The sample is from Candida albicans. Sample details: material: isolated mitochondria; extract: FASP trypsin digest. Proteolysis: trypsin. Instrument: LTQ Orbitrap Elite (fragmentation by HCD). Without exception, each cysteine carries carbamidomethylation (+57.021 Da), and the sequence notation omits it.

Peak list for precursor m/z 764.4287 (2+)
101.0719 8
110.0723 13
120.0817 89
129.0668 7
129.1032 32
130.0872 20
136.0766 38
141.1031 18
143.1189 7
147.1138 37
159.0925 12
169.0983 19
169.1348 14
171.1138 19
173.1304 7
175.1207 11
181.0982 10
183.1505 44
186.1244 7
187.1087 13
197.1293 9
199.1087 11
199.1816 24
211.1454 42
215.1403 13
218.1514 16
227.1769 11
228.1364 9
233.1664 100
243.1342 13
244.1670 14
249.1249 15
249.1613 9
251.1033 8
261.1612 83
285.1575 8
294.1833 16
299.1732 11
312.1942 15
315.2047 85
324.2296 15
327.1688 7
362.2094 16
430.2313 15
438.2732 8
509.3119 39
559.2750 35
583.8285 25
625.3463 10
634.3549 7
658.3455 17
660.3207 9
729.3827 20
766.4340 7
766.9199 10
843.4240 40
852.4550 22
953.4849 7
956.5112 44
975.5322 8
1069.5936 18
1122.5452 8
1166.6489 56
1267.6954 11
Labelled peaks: y1 (147.1138); y2 (218.1514); y3 (315.2047); y4 (430.2313); y5 (559.2750); y6 (658.3455); y7 (729.3827); y8 (843.4240); y9 (956.5112); y10 (1069.5936); y11 (1166.6489); y11++ (583.8285); y12 (1267.6954); y12++ (634.3549); b2 (261.1612); b3 (362.2094); y1-H2O (129.1032); y1-NH3 (130.0872); y12-H2O++ (625.3463); a2 (233.1664); internal PA-CO (141.1031); internal AV-CO (143.1189); internal PA (169.0983); internal AV (171.1138); internal TP-H2O (181.0982); internal PL-CO (183.1505); internal TP (199.1087); internal LL-CO (199.1816); internal PL (211.1454); internal LL (227.1769); internal LN (228.1364); internal FT (249.1249); internal NAV (285.1575); internal TPL-H2O (294.1833); internal LNA (299.1732); internal TPL (312.1942); internal PLL (324.2296); internal PLLN (438.2732); internal PLLNA (509.3119); immonium F (120.0817)
Proposed peptide: LFTPLLNAVEDPAK 99%
Monoisotopic mass: 1526.8344 Da | Precursor error: +5.5 ppm | Matched intensity: 80% | Protein match: Glucose-6-phosphate 1-dehydrogenase (ZWF1, A0A1D8PEG2) | Position in protein: 447-460